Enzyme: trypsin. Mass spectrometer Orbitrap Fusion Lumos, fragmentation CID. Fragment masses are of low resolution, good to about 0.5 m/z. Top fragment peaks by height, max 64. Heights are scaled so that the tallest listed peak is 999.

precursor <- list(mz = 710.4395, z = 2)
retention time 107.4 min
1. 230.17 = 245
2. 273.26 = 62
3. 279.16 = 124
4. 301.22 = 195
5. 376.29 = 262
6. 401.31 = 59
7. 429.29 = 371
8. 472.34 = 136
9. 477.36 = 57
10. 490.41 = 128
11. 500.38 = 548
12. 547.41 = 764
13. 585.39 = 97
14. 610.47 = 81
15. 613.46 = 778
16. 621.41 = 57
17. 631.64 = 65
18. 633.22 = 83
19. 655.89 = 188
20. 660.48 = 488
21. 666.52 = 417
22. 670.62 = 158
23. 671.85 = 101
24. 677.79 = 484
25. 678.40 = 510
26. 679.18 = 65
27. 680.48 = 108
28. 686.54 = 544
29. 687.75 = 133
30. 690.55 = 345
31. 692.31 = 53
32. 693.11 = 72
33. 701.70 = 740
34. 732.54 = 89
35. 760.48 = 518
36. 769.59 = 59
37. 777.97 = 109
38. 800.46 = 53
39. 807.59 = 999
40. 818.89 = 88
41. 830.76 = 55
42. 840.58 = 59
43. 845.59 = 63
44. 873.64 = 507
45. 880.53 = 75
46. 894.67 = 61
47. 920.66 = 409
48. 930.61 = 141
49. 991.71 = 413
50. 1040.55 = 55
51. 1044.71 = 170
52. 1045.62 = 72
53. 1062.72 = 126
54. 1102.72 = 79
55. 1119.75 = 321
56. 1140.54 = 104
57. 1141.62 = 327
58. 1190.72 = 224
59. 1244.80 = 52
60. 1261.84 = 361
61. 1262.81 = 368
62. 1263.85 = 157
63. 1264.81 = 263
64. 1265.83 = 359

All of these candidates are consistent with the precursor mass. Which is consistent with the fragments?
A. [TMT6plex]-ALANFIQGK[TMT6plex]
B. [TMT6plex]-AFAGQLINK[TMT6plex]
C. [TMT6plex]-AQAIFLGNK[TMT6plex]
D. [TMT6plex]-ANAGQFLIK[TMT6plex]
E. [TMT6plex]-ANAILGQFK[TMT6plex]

Choose C, [TMT6plex]-AQAIFLGNK[TMT6plex]. Series b and y, matched ions: 4 for A, 6 for B, 16 for C, 6 for D and 5 for E.

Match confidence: almost certain, 99%
Fragment ions: y5 (807.59), b4 (613.46), y3 (547.41), p-H2O^2+ (701.70), b3 (500.38), b5 (760.48), b6 (873.64), y4 (660.48), y7 (991.71), y6 (920.66), b2 (429.29), y8 (1119.75), y1 (376.29), b1 (301.22), b8 (1044.71), b7 (930.61), a3 or y2-H2O (472.34), y2 (490.41), a5 (732.54), y8-NH3 (1102.72), b8 M+1 (1045.62), a6 (845.59), a1 (273.26), a2 (401.31)